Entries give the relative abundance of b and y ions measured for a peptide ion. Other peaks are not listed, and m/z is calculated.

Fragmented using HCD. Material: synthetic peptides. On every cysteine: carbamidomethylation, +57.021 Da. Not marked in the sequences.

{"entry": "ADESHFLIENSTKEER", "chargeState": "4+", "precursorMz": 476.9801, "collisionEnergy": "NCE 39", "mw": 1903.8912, "ions": [[175.119, 88, "y1"], [187.071, 28, "b2"], [281.153, 5, "y4^2"], [304.162, 100, "y2"], [331.677, 12, "y5^2"], [375.193, 20, "y6^2"], [432.215, 18, "y7^2"], [433.204, 79, "y3"], [496.736, 24, "y8^2"], [553.278, 25, "y9^2"], [561.299, 84, "y4"], [609.820, 17, "y10^2"], [662.347, 64, "y5"], [683.354, 14, "y11^2"], [749.379, 55, "y6"], [863.422, 79, "y7"], [992.464, 73, "y8"], [1105.548, 31, "y9"], [1218.632, 6, "y10"], [1365.701, 5, "y11"]]}

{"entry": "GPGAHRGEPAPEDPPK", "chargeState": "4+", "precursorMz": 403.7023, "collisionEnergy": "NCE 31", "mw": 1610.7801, "ions": [[147.113, 12, "y1"], [155.081, 7, "b2"], [171.113, 6, "y3^2"], [212.103, 3, "b3"], [244.166, 37, "y2"], [254.793, 4, "b8^3"], [283.140, 3, "b4"], [287.144, 6, "b9^3"], [288.654, 1, "b6^2"], [317.164, 2, "b7^2"], [341.218, 100, "y3"], [341.674, 5, "y6^2"], [381.686, 51, "b8^2"], [420.199, 1, "b5"], [430.212, 41, "b9^2"], [456.245, 5, "y4"], [465.731, 81, "b10^2"], [514.257, 4, "b11^2"], [578.778, 3, "b12^2"], [585.288, 4, "y5"], [665.331, 1, "y12^2"], [682.341, 13, "y6"], [762.364, 9, "b8"], [930.454, 4, "b10"]]}

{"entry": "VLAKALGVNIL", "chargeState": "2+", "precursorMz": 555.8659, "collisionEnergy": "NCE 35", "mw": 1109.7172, "ions": [[132.102, 30, "y1"], [213.160, 82, "b2"], [245.186, 69, "y2"], [284.197, 17, "b3"], [359.229, 5, "y3"], [376.755, 4, "b8^2"], [412.292, 16, "b4"], [433.777, 4, "b9^2"], [483.329, 36, "b5"], [596.413, 42, "b6"], [653.434, 63, "b7"], [752.503, 83, "b8"], [827.535, 4, "y8"], [866.546, 100, "b9"], [898.572, 18, "y9"], [979.630, 5, "b10"]]}

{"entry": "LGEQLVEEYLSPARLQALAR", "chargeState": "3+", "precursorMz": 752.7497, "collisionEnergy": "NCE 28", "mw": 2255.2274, "ions": [[171.113, 8, "b2"], [175.119, 3, "y1"], [300.155, 13, "b3"], [428.214, 21, "b4"], [498.309, 12, "y9^2"], [541.298, 14, "b5"], [541.825, 16, "y10^2"], [598.367, 13, "y11^2"], [640.366, 8, "b6"], [679.899, 21, "y12^2"], [744.420, 28, "y13^2"], [769.409, 3, "b7"], [808.941, 91, "y14^2"], [858.476, 100, "y15^2"], [915.018, 52, "y16^2"], [979.047, 19, "y17^2"], [1043.568, 9, "y18^2"], [1072.079, 16, "y19^2"]]}

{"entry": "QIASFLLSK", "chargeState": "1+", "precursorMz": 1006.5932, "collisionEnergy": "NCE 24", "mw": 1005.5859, "ions": [[347.229, 16, "y3"], [460.313, 43, "y4"], [547.287, 30, "b5"], [607.381, 15, "y5"], [660.372, 100, "b6"], [694.413, 41, "y6"], [765.451, 38, "y7"], [773.456, 79, "b7"], [860.488, 55, "b8"]]}

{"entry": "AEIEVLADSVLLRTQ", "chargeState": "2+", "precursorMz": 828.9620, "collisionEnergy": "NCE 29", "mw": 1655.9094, "ions": [[147.076, 7, "y1"], [201.087, 40, "b2"], [248.124, 10, "y2"], [314.171, 32, "b3"], [404.225, 47, "y3"], [443.214, 58, "b4"], [517.309, 30, "y4"], [542.282, 55, "b5"], [630.393, 34, "y5"], [655.366, 23, "b6"], [726.403, 12, "b7"], [729.462, 15, "y6"], [755.927, 1, "b14^2"], [816.494, 37, "y7"], [841.430, 5, "b8"], [928.462, 5, "b9"], [931.521, 62, "y8"], [1002.558, 100, "y9"], [1027.531, 4, "b10"], [1115.642, 95, "y10"], [1140.615, 4, "b11"], [1214.710, 37, "y11"], [1343.753, 21, "y12"], [1409.800, 14, "b13"], [1456.837, 5, "y13"], [1510.848, 2, "b14"]]}

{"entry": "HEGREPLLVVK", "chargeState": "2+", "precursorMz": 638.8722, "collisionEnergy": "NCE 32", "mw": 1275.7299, "ions": [[147.113, 93, "y1"], [246.181, 94, "y2"], [267.109, 31, "b2"], [345.250, 27, "y3"], [353.667, 6, "b6^2"], [410.209, 29, "b7^2"], [466.751, 100, "b8^2"], [480.231, 6, "b4"], [505.821, 6, "y9^2"], [516.285, 74, "b9^2"], [565.819, 9, "b10^2"], [609.274, 13, "b5"], [819.411, 15, "b7"], [932.495, 42, "b8"], [1031.563, 42, "b9"]]}

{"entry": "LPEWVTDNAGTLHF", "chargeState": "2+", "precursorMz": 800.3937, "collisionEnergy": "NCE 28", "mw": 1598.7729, "ions": [[166.086, 14, "y1"], [211.144, 13, "b2"], [303.145, 100, "y2"], [340.187, 13, "b3"], [526.266, 10, "b4"], [574.298, 7, "y5"], [625.334, 13, "b5"], [717.854, 29, "b13^2"], [743.852, 48, "y13^2"], [759.378, 7, "y7"], [874.405, 7, "y8"], [975.453, 39, "y9"], [1074.521, 24, "y10"], [1260.601, 15, "y11"], [1389.643, 5, "y12"]]}

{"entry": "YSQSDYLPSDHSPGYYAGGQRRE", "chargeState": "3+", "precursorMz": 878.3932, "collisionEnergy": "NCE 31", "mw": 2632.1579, "ions": [[251.103, 5, "b2"], [304.162, 1, "y2"], [351.686, 1, "y6^2"], [379.161, 2, "b3"], [387.204, 1, "y7^2"], [466.193, 2, "b4"], [468.736, 1, "y8^2"], [550.268, 1, "y9^2"], [578.778, 1, "y10^2"], [581.220, 5, "b5"], [627.305, 11, "y11^2"], [645.343, 1, "y5"], [670.821, 8, "y12^2"], [702.364, 1, "y6"], [739.350, 74, "y13^2"], [744.284, 2, "b6"], [773.401, 1, "y7"], [796.864, 3, "y14^2"], [840.380, 6, "y15^2"], [857.368, 2, "b7"], [888.906, 100, "y16^2"], [936.465, 2, "y8"], [945.448, 18, "y17^2"], [954.420, 1, "b8"], [1026.980, 19, "y18^2"], [1084.493, 9, "y19^2"], [1128.009, 20, "y20^2"], [1192.039, 4, "y21^2"], [1235.555, 4, "y22^2"], [1253.602, 2, "y11"], [1293.538, 1, "b11"], [1340.634, 1, "y12"], [1477.693, 1, "y13"]]}

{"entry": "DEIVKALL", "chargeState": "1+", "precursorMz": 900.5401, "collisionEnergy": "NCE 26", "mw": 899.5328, "ions": [[245.077, 12, "b2"], [245.186, 1, "y2"], [316.223, 1, "y3"], [358.161, 67, "b3"], [444.318, 40, "y4"], [457.229, 51, "b4"], [543.386, 15, "y5"], [585.324, 14, "b5"], [656.361, 100, "b6"], [656.471, 4, "y6"], [769.445, 90, "b7"], [785.513, 3, "y7"]]}

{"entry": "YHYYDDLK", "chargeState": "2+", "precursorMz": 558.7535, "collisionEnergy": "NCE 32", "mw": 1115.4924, "ions": [[147.113, 32, "y1"], [260.197, 30, "y2"], [301.130, 100, "b2"], [375.224, 15, "y3"], [464.193, 25, "b3"], [477.222, 44, "y7^2"], [490.251, 10, "y4"], [627.256, 2, "b4"], [653.314, 19, "y5"], [742.283, 5, "b5"], [816.377, 57, "y6"], [857.310, 16, "b6"], [953.436, 3, "y7"], [970.394, 3, "b7"]]}

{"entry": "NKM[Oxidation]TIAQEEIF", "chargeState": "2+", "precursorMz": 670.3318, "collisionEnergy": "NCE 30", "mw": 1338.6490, "ions": [[166.086, 70, "y1"], [243.145, 16, "b2"], [279.170, 62, "y2"], [402.208, 19, "b7^2"], [466.729, 50, "b8^2"], [491.228, 13, "b4"], [531.250, 38, "b9^2"], [604.312, 58, "b5"], [675.349, 34, "b6"], [803.408, 33, "b7"], [932.451, 28, "b8"], [1061.493, 100, "b9"], [1174.577, 12, "b10"]]}